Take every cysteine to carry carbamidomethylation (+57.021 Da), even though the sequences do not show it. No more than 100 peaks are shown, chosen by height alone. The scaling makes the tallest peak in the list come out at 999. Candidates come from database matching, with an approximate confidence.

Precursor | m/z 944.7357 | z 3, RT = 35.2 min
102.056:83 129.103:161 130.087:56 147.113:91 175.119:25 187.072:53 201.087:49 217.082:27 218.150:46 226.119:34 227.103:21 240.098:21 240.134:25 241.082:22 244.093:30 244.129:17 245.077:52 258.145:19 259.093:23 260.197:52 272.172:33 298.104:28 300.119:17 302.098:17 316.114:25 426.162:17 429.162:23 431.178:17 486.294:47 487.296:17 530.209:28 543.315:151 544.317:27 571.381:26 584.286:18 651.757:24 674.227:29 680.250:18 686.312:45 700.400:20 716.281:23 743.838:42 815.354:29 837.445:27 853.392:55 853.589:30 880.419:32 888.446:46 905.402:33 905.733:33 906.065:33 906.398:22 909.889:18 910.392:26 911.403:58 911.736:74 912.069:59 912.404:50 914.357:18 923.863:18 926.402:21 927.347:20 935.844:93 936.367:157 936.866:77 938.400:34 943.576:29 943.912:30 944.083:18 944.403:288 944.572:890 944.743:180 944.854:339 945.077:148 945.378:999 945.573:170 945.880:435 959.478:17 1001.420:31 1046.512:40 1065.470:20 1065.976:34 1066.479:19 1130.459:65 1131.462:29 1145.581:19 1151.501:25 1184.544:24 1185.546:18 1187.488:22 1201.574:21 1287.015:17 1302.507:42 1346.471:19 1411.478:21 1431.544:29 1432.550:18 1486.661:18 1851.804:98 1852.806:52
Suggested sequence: VREEGDEEGEGDEAEDEEQR[Deamidated]GPELK
Confidence in the match: 65%
Also possible: VREEGDEEGEGDEAEDEEQ[Deamidated]RGPELK, 30%
The peaks do not settle the modification site.
Protein: Transcription elongation factor SPT6 (SUPT6H, Q7KZ85)
Protein's organism: Homo sapiens
Measured neutral mass: 2831.185 Da
Assignments under the best match:
ion	m/z
immonium E	102.056
y1-H2O	129.103
y1-NH3	130.087
y1	147.113
GEG internal	244.093
y2	260.197
EEG-H2O internal	298.104
EGD internal	302.098
EEG internal	316.114
y4	486.294
y4 isotope	487.296
y5	543.315
y5 isotope	544.317
b12++	651.757
b6	686.312
y6	700.400
b13++	716.281
b7	815.354
parent+++	944.743
parent+++ isotope	945.077
b9	1001.420
b10	1130.459
b10 isotope	1131.462
y10-NH3	1184.544
y10-NH3 isotope	1185.546
b11	1187.488
y10	1201.574
b23++	1287.015
b12	1302.507
b13	1431.544
b13 isotope	1432.550

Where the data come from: Origin (species): Homo sapiens. The sample: material: bladder tissue; method: LC-MS/MS, Q Exactive HF. The protein sample was treated with trypsin for digestion. Method used for fragmentation: HCD.